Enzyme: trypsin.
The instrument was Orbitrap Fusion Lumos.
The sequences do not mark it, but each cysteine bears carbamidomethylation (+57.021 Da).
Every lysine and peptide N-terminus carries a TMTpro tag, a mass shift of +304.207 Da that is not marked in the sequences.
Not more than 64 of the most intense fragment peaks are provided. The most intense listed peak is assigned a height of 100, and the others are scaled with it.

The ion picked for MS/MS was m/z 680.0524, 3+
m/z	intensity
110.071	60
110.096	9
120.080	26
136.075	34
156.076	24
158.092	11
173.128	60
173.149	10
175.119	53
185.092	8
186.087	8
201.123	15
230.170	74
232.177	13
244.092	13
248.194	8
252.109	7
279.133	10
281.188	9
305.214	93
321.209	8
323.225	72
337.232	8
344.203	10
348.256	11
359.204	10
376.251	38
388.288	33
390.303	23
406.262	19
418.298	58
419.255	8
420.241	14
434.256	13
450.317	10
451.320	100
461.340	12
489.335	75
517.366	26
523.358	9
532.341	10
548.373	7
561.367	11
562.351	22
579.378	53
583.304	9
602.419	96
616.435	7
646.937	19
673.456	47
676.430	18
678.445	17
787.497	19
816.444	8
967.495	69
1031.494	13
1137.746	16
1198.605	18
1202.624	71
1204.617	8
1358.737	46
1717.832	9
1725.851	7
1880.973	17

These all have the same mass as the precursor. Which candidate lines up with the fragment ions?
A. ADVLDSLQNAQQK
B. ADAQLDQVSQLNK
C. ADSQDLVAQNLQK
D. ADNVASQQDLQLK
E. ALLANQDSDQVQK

ALLANQDSDQVQK, listed as E. How many b and y ions match? 3 for A, 3 for B, 3 for C, 2 for D and 8 for E.

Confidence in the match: very strong, 99%
What each peak is: 305.214 whole tag, 348.256 a1, 376.251 b1, 451.320 y1, 461.340 a2, 489.335 b2, 561.367 y2-H2O, 562.351 y2-NH3, 579.378 y2, 602.419 b3, 673.456 b4, 678.445 y3, 787.497 b5